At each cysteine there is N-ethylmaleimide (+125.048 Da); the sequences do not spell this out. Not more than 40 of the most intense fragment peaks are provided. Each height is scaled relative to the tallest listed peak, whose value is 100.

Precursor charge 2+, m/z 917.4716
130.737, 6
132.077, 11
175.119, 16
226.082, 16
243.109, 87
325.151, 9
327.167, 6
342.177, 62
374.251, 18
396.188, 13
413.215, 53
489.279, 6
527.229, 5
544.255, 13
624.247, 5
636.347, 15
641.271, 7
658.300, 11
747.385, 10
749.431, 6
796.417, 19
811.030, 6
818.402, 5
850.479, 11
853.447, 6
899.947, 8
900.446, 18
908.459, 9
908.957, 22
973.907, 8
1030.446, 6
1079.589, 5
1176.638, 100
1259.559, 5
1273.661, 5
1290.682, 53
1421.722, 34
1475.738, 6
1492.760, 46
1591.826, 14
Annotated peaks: 175.119 is y1 +R | 374.251 is y3 +AK | 489.279 is y4 +D | 636.347 is y5 +F | 749.431 is y6 +I | 850.479 is y7 +T | 1079.589 is y9 +TQ | 1176.638 is y10 +P | 1290.682 is y11 +N | 1421.722 is y12 +M | 1492.760 is y13 +A | 1591.826 is y14 +V | 796.417 is y14++ | 243.109 is b2 +NQ | 342.177 is b3 +V | 413.215 is b4 +A | 544.255 is b5 +M | 658.300 is b6 +N | 1273.661 is y11-NH3 | 1475.738 is y13-NH3 | 226.082 is b2-NH3 | 325.151 is b3-NH3 | 396.188 is b4-NH3 | 527.229 is b5-NH3 | 641.271 is b6-NH3 | 908.459 is p-H2O++ | 908.957 is p-NH3++ | 327.167 is int. PTQ
Sequence: NQVAMNPTQTIFDAKR (99%)
Modifications: none
Elemental formula: C78H128N24O25S
Precursor error: +4.5 ppm
Explained intensity: 88%
Bonds covered: 12 of 15
Protein match: Heat shock 70 kDa protein cognate 4 (Hsc70-4, P11147)
Protein positions: 57-72
Protein's organism: Drosophila melanogaster
Precursor neutral mass: 1832.929 Da

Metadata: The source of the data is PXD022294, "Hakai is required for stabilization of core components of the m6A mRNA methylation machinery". Organism of origin: Drosophila melanogaster. Experimental condition: strain: S2R+; material: cells; silac mix: Hakai knockdown (heavy) vs lacZ control knockdown (light), forward. Cleavage enzyme: trypsin. Recorded with HCD fragmentation (instrument: Q Exactive Plus).